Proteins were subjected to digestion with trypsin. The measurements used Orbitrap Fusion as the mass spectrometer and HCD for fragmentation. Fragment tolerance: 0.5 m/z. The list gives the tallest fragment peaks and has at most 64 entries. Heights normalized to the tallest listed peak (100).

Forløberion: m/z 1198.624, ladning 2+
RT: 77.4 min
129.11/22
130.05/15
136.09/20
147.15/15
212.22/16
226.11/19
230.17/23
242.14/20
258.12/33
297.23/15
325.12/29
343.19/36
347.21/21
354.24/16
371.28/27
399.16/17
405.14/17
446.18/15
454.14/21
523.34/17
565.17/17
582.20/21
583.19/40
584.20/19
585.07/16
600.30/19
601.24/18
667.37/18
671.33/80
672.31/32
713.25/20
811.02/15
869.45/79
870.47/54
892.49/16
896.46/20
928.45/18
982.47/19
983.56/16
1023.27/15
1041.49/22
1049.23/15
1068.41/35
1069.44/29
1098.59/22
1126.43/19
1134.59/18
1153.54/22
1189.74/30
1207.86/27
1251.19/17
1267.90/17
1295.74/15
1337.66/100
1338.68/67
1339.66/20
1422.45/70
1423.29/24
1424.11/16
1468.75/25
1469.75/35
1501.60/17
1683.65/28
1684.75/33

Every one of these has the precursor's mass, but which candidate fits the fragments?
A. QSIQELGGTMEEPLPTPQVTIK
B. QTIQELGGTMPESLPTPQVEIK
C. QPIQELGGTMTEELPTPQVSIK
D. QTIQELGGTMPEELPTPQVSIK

QTIQELGGTMPEELPTPQVSIK, labeled D. The matched b and y ions number 2 for A, 10 for B, 8 for C and 15 for D.

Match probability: 0.99
Ion assignments:
m/z 1337.66: y12+
m/z 671.33: y6+
m/z 869.45: y8+
m/z 1338.68: y12+ 13C
m/z 870.47: y8+ 13C
m/z 583.19: b5-NH3+
m/z 343.19: b3+
m/z 672.31: y6+ 13C
m/z 1189.74: precursor-H2O++
m/z 325.12: b3-H2O+
m/z 1468.75: y13+
m/z 230.17: b2+
m/z 129.11: y1-H2O+
m/z 1041.49: b10-H2O+
m/z 347.21: y3+
m/z 582.20: b5-H2O+
m/z 454.14: b4-NH3+
m/z 242.14: y2-H2O+
m/z 713.25: b6+
m/z 600.30: b5+
m/z 982.47: y9+
m/z 584.20: b5-NH3+ 13C
m/z 1134.59: y21++
m/z 928.45: b9+
m/z 147.15: y1+
m/z 446.18: y4+